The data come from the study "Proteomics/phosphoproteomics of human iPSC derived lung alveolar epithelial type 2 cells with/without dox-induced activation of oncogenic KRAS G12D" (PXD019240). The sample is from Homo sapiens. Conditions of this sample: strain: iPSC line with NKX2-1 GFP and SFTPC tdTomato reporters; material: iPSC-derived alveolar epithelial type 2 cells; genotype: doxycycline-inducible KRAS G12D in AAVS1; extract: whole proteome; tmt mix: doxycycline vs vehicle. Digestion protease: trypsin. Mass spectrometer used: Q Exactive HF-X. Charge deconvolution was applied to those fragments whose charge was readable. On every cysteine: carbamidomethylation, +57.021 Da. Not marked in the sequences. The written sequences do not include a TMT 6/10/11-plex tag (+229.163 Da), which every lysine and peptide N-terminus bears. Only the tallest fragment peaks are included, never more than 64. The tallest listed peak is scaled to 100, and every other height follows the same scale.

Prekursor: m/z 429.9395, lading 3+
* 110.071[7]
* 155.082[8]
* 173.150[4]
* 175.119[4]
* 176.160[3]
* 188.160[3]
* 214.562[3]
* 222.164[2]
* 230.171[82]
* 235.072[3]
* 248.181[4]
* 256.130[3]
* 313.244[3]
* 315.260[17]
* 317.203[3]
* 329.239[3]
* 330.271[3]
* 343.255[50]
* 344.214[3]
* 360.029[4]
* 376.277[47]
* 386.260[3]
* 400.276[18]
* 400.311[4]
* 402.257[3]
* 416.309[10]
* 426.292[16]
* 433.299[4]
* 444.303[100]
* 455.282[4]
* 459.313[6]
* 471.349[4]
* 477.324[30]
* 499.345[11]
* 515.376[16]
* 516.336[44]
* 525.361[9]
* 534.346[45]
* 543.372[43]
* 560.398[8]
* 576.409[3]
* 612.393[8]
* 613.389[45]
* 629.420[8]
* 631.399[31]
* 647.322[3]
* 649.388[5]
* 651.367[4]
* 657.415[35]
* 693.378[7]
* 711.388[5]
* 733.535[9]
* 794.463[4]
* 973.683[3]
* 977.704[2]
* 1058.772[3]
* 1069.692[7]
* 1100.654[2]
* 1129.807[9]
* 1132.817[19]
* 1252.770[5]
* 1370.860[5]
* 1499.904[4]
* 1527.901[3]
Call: LTVNPGTK, 99%
Modified residues: only the fixed ones
Elemental formula: C52[13C]8H104N12[15N]2O16
Bonds covered: 7 of 7
Protein match: Poly [ADP-ribose] polymerase 1 (PARP1, P09874)
Ions assigned:
* 110.071[7] "?"
* 155.082[8] "int. PG"
* 173.150[4] "?"
* 175.119[4] "?"
* 176.160[3] "?"
* 188.160[3] "?"
* 214.562[3] "?"
* 222.164[2] "?"
* 230.171[82] "intact tag"
* 235.072[3] "?"
* 248.181[4] "?"
* 256.130[3] "int. PGT"
* 313.244[3] "?"
* 315.260[17] "a1"
* 317.203[3] "?"
* 329.239[3] "?"
* 330.271[3] "?"
* 343.255[50] "b1"
* 344.214[3] "?"
* 360.029[4] "?"
* 376.277[47] "y1"
* 386.260[3] "?"
* 400.276[18] "?"
* 400.311[4] "?"
* 402.257[3] "?"
* 416.309[10] "a2"
* 426.292[16] "b2-H2O"
* 433.299[4] "?"
* 444.303[100] "b2"
* 455.282[4] "?"
* 459.313[6] "y2-H2O"
* 471.349[4] "?"
* 477.324[30] "y2"
* 499.345[11] "?"
* 515.376[16] "a3"
* 516.336[44] "y3-H2O"
* 525.361[9] "b3-H2O"
* 534.346[45] "y3"
* 543.372[43] "b3"
* 560.398[8] "?"
* 576.409[3] "?"
* 612.393[8] "?"
* 613.389[45] "y4-H2O"
* 629.420[8] "a4"
* 631.399[31] "y4"
* 647.322[3] "?"
* 649.388[5] "?"
* 651.367[4] "?"
* 657.415[35] "b4"
* 693.378[7] "?"
* 711.388[5] "?"
* 733.535[9] "?"
* 794.463[4] "b6-NH3"
* 973.683[3] "?"
* 977.704[2] "?"
* 1058.772[3] "?"
* 1069.692[7] "?"
* 1100.654[2] "?"
* 1129.807[9] "?"
* 1132.817[19] "?"
* 1252.770[5] "?"
* 1370.860[5] "?"
* 1499.904[4] "?"
* 1527.901[3] "?"